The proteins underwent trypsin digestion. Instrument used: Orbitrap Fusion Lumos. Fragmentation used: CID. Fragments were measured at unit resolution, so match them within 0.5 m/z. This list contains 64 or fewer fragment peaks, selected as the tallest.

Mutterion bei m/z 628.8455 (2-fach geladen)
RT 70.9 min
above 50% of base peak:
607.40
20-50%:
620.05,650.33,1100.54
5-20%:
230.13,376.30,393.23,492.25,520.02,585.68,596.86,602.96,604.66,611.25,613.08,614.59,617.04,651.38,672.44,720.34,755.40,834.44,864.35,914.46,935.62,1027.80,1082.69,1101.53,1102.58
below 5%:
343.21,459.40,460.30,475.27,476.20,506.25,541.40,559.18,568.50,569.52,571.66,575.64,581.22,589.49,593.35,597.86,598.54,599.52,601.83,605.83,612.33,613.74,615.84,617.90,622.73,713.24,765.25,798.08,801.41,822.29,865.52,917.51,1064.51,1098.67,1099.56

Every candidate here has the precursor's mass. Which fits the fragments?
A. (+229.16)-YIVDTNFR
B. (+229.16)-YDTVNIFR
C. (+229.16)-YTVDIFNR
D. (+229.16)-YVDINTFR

D - (+229.16)-YVDINTFR.

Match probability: 99%
Explained peaks:
y5: 650.33
y6: 765.25
y7: 864.35
b1: 393.23
b2: 492.25
b3: 607.40
b4: 720.34
b5: 834.44
b6: 935.62
b7: 1082.69
b6-H2O: 917.51
b7-H2O: 1064.51
precursor-H2O^2+: 620.05
y5 13C: 651.38
y7 13C: 865.52